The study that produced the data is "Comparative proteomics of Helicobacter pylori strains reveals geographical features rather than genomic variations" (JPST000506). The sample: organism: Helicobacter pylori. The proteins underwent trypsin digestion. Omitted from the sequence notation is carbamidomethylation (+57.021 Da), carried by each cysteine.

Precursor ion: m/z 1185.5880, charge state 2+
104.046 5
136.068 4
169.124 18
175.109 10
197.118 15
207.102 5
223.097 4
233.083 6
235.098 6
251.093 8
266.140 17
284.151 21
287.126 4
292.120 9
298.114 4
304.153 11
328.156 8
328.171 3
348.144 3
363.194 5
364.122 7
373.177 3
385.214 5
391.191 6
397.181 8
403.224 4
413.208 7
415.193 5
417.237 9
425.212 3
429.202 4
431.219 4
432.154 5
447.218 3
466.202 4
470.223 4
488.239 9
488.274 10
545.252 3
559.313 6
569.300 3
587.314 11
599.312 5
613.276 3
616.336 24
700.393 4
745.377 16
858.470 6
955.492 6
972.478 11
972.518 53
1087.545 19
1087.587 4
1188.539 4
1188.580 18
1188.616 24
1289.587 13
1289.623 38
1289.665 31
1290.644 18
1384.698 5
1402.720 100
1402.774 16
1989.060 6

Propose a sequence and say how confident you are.
YSMPVSFGVLTTDNIEQAIER
How sure: very high

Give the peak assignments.
- y3, 417.237
- y4, 488.274
- y5, 616.336
- y6, 745.377
- y7, 858.470
- y8, 972.518
- y9, 1087.545
- y10, 1188.580
- y11, 1289.623
- y12, 1402.720
- y18, 1989.060
- y5-NH3, 599.312
- y8-NH3, 955.492
- y12-H2O, 1384.698
- PVSFGV internal, 587.314

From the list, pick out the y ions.
y3, y4, y5, y6, y7, y8, y9, y10, y11, y12 and y18.

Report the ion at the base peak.
m/z 1402.720 represents y12, namely the last 12 residues (LTTDNIEQAIER), charge 1+.

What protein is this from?
6,7-dimethyl-8-ribityllumazine synthase (ribH, O24854, Helicobacter pylori), residues 108 to 128.

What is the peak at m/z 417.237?
m/z 417.237 corresponds to y3, i.e. the last 3 residues (IER), charge 1+.